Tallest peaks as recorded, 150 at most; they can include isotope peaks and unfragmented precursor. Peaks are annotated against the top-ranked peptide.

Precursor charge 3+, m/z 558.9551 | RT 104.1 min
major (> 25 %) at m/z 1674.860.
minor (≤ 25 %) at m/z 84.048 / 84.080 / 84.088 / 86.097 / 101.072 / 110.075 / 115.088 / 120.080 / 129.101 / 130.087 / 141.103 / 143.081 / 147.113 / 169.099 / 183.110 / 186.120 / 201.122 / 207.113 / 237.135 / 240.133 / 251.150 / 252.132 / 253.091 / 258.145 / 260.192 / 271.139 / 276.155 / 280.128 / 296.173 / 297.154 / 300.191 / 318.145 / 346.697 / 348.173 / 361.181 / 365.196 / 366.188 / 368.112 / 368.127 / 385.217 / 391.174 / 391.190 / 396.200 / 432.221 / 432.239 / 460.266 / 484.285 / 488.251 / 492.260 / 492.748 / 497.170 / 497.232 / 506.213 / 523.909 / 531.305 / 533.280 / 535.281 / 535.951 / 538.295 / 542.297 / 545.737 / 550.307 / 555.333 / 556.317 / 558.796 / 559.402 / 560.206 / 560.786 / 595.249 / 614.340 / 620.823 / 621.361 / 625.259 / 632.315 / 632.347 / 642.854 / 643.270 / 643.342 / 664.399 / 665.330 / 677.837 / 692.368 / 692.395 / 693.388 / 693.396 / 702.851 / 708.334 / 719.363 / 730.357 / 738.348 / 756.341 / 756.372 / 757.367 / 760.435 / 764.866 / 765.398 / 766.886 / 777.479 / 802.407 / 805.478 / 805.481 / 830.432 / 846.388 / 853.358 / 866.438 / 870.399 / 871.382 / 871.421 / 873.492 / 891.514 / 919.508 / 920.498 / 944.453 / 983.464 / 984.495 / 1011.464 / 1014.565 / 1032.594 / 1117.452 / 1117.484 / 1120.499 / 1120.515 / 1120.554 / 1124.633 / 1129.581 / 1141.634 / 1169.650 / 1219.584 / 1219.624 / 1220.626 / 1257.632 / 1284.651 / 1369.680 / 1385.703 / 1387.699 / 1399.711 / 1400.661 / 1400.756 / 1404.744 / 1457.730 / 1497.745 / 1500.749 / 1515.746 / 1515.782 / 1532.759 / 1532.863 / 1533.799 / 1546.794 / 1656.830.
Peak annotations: 84.08 imm(K-NH3), 86.10 imm(L/I), 101.07 imm(Q), 115.09 a2, 129.10 y1-H2O, 130.09 y1-NH3, 143.08 b2, 147.11 y1, 258.15 y2-H2O, 271.14 b3, 276.16 y2, 346.70 b6(2+), 365.20 internal HLN, 385.22 internal AQK[Carbamidomethyl], 391.19 y3, 460.27 b8(2+), 484.29 internal AQK[Carbamidomethyl]V, 506.21 y4, 535.28 y13(3+), 538.30 b5-NH3, 550.31 internal QK[Carbamidomethyl]VH, 555.33 b5, 625.26 y5-H2O, 642.85 b11(2+), 643.27 y5, 692.40 b6, 702.85 y11(2+), 738.35 y6-H2O, 756.34 y6, 756.37 b13-NH3(2+), 764.87 b13(2+), 766.89 y12(2+), 777.48 a7, 802.41 y13(2+), 805.48 b7, 853.36 y7-NH3, 870.40 y7, 891.51 a8, 919.51 b8, 983.46 y8, 1014.57 b9-H2O, 1032.59 b9, 1120.55 y9, 1169.65 b10, 1219.58 y10, 1387.70 y11-NH3, 1399.71 b12, 1404.74 y11, 1515.75 y12-NH3, 1532.76 y12, 1674.86 precursor
Match: AAQK[Carbamidomethyl]VHLNLHDDEK
Match confidence: likely, 70%
Other possibilities: AAQKVH[Carbamidomethyl]LNLHDDEK [unlikely, 20%]
The site of the modification is ambiguous.
Protein match: Chaperonin GroEL (groEL, P42383) | Location: 421-434

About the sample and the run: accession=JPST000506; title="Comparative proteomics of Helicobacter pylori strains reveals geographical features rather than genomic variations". Sample details: organism: Helicobacter pylori. Proteolysis: trypsin.